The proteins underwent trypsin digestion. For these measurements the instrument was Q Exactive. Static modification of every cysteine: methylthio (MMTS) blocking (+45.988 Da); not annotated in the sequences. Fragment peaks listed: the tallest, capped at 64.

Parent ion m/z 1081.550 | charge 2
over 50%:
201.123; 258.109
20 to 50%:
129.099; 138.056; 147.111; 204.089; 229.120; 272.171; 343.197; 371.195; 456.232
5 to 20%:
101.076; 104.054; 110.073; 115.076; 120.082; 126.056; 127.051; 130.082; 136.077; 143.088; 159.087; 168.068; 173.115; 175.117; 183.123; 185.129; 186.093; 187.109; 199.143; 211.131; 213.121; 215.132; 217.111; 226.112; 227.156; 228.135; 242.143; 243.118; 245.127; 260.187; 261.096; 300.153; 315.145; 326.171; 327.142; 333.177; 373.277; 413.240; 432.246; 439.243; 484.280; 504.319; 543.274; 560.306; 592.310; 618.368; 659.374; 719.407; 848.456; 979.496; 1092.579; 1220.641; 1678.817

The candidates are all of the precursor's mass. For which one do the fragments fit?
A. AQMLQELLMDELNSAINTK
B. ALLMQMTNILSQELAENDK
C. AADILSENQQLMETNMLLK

Candidate C: AADILSENQQLMETNMLLK.

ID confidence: high
What each peak is:
147.11,y1 +K
373.28,y3 +LL
504.32,y4 +M
618.37,y5 +N
719.41,y6 +T
848.46,y7 +E
979.50,y8 +M
1092.58,y9 +L
1220.64,y10 +Q
1678.82,y14
258.11,b3 +AAD
371.20,b4 +I
484.28,b5 +L
343.20,a4
300.15,ADI internal
413.24,ADIL internal
104.05,Imm-M